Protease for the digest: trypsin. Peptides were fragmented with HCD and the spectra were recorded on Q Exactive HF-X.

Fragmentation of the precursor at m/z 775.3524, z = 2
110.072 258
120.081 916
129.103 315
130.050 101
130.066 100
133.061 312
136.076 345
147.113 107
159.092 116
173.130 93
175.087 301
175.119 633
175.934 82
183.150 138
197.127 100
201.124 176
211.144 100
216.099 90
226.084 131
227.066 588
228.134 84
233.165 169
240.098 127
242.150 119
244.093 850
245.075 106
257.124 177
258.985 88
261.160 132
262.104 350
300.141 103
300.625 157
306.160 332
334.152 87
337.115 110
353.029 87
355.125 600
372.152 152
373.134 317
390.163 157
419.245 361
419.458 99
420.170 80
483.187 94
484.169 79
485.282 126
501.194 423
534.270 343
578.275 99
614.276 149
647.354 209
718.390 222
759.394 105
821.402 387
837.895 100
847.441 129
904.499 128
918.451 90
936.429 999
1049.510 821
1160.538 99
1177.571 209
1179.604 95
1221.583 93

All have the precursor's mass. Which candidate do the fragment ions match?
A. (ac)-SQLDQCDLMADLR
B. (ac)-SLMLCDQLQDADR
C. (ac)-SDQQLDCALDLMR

The peptide is (ac)-SDQQLDCALDLMR (C). Compare the matched b and y ions: 5 for A, 2 for B and 15 for C.

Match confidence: 99%
Fragment annotation:
y8 936.429
int. DQ 244.093
y9 1049.510
y1 175.119
b3-H2O 355.125
b2-H2O 227.066
b4 501.194
y7 821.402
y3 419.245
y4 534.270
y2 306.160
b3 373.134
y6 718.390
y10 1177.571
y5 647.354
int. QQ 257.124
int. DQQ 372.152
b5 614.276
int. QL 242.150
b2 245.075
b1 130.050
y10-NH3 1160.538
b4-H2O 483.187
int. DQ-CO 216.099
b4-NH3 484.169